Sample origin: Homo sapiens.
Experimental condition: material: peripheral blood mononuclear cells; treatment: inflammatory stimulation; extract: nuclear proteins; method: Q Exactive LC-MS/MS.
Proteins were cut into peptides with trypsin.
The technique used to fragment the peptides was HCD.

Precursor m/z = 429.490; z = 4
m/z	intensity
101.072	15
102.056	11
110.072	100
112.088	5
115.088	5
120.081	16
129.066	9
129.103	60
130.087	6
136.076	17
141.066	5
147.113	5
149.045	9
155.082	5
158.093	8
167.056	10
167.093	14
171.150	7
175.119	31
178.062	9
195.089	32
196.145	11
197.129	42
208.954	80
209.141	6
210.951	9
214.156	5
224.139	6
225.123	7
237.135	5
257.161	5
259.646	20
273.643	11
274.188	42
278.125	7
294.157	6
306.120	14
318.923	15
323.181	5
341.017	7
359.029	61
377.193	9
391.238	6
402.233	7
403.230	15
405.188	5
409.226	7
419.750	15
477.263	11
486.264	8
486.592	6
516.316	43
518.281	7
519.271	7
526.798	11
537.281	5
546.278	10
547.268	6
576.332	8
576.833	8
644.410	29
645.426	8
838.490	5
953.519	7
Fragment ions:
175.119,y1 +R
274.188,y2 +V
403.230,y3 +E
516.316,y4 +L
644.410,y5 +K
391.238,y6++ +H
838.490,y7 +G
419.750,y7++
953.519,y8 +D
477.263,y8++
526.798,y9++ +V
576.332,y10++ +V
158.093,y1-NH3
257.161,y2-NH3
518.281,y9-NH3++
224.139,b2-H2O
225.123,b2-NH3
546.278,b5-H2O
547.268,b5-NH3
273.643,b5-H2O++
323.181,b6-H2O++
101.072,a1
214.156,a2
167.093,int GH-CO
195.089,int GH
209.141,int HV-CO
237.135,int HV
294.157,int GHV
102.056,immonium E
110.072,immonium H
112.088,immonium R-NH3
576.833,y10++ isotope
Ranked matches:
* QLQGHVVDGHKLEVR, firm
Modifications: none
Formula: C74H123N25O22
Order not fixed by the main ion series: Q1-H5